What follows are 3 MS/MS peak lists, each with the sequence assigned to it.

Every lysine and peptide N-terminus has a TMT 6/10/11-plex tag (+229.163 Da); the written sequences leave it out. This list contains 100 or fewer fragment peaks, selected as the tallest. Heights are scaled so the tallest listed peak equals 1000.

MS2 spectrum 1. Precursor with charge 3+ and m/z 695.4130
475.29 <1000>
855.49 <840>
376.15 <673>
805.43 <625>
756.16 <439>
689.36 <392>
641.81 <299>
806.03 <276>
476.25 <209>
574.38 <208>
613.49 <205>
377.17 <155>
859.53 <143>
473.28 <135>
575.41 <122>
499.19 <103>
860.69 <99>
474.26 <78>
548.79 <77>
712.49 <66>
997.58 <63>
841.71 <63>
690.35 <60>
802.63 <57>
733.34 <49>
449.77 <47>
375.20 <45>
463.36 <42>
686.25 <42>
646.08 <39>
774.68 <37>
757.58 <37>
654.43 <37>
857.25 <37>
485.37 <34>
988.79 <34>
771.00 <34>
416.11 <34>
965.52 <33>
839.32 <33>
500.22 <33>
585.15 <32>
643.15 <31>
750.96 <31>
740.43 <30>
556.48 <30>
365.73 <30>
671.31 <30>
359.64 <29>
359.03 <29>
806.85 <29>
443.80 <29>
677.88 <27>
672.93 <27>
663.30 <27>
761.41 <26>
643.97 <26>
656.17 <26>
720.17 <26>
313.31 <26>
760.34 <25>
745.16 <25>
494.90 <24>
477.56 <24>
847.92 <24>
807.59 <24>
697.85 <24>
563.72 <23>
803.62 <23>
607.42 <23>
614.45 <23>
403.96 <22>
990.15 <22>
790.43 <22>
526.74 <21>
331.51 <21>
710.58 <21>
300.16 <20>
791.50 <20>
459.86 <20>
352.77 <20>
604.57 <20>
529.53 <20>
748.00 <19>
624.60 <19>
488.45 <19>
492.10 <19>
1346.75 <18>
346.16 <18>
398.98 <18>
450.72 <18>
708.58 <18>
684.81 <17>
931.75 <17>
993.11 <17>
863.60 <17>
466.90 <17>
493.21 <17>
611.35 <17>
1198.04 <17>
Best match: HVVFGEVVEGLDVVK - firm
Chemical formula: C91[13C]8H160N20[15N]2O26; Theoretical neutral mass: 2083.2083 Da
Explained peaks: 376.15 = y1, 377.17 = y1 isotope, 475.29 = y2, 476.25 = y2 isotope, 494.90 = y7 2+, 499.19 = b7 2+, 548.79 = b8 2+, 574.38 = y3, 613.49 = b9 2+, 641.81 = b10 2+, 712.49 = b4, 756.16 = b12 2+, 802.63 = y5, 803.62 = y5 isotope, 805.43 = b13 2+, 859.53 = y6, 860.69 = y6 isotope, 997.58 = b7

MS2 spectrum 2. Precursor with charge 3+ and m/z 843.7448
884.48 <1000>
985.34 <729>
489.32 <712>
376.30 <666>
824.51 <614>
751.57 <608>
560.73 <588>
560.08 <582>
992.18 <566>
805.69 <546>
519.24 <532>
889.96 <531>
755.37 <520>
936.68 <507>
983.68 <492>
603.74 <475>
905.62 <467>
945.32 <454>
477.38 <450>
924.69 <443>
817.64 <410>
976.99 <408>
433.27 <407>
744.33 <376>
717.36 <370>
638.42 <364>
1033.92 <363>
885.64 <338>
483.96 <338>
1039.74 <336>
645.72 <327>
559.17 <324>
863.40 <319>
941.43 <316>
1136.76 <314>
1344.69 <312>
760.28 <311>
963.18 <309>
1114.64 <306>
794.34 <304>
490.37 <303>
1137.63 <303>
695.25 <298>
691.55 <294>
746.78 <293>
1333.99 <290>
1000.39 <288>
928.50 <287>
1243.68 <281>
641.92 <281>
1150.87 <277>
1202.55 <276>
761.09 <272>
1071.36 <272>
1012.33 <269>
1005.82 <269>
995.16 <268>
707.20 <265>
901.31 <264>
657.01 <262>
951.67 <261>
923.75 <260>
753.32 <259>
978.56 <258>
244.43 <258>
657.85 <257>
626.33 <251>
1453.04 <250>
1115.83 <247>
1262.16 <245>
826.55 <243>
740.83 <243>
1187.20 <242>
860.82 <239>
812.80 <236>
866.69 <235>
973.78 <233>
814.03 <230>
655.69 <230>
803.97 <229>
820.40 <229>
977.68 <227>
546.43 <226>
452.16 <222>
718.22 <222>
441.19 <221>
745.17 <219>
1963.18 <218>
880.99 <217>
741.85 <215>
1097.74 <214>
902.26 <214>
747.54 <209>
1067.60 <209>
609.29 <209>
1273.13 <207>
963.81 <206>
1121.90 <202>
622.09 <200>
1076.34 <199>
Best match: GFGFLSFEEESSVEHVTNER - firm
Chemical formula: C109[13C]4H166N27[15N]O38; Theoretical neutral mass: 2528.2022 Da
Explained peaks: 519.24 = y4, 638.42 = b4, 751.57 = b5, 755.37 = y6, 820.40 = b6-H2O, 880.99 = y15-H2O 2+, 884.48 = y7, 885.64 = y7 isotope, 889.96 = y15 2+, 983.68 = y8, 1005.82 = b16 2+, 1114.64 = b8, 1115.83 = b8 isotope, 1121.90 = y19 2+, 1243.68 = b9

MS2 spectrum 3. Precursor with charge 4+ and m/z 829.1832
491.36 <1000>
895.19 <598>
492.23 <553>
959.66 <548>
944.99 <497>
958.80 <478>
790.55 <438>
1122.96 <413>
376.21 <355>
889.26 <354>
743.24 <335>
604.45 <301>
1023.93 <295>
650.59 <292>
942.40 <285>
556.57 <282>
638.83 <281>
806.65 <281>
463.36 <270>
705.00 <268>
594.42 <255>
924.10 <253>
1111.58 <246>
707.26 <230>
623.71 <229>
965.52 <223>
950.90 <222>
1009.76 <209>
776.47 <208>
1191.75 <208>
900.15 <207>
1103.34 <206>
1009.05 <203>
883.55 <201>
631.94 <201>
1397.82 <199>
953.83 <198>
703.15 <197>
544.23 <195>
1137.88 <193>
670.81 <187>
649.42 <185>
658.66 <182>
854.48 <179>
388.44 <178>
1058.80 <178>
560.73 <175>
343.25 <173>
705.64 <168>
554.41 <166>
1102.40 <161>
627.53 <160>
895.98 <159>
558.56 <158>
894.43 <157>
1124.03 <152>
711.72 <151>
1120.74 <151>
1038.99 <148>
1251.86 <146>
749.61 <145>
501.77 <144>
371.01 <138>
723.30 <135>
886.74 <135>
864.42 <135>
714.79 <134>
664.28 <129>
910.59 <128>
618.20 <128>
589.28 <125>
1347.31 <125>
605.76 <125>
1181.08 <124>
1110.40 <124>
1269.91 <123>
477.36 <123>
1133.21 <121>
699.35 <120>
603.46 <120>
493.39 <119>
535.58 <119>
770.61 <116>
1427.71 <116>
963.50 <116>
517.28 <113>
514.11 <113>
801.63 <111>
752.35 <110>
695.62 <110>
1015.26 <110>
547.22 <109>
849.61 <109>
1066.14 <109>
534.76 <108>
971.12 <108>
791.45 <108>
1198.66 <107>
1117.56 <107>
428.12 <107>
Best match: DPANINWASAGAEYVVESTGVFTTIDK - firm
Chemical formula: C143[13C]8H231N33[15N]2O48; Theoretical neutral mass: 3312.6920 Da; Protein's organism: Drosophila melanogaster
Explained peaks: 376.21 = y1, 491.36 = y2, 604.45 = y3, 705.64 = y4, 806.65 = y5, 854.48 = b6, 894.43 = y14 2+, 895.19 = b15 2+, 958.80 = y15 2+, 1009.05 = b17 2+, 1058.80 = y18 2+, 1102.40 = y19 2+, 1103.34 = b19 2+, 1111.58 = b8, 1122.96 = b20-H2O 2+, 1137.88 = y20 2+, 1181.08 = b21 2+, 1198.66 = b9, 1397.82 = b12

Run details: Sample from Drosophila melanogaster. The study examines how the calcium-activated phosphatase calcineurin regulates protein phosphorylation and abundance during egg stimulation in Drosophila. Mature oocytes and activated unfertilized eggs from control females and from females with germline calcineurin perturbation (CanB2 knockdown or constitutively active CnA) were compared by TMT10plex-labelled global proteomics and TiO2-enriched phosphoproteomics. Recorded for this sample: material: mature oocytes and activated unfertilized eggs (mixed in TMT set); extract: global proteome (high-pH reversed-phase fractions combined); mixed conditions: control and calcineurin-perturbed germline, oocyte and activated egg. The proteins underwent trypsin digestion. The mass spectrometer was Orbitrap Fusion. Fragment masses are of low resolution, good to about 0.5 m/z.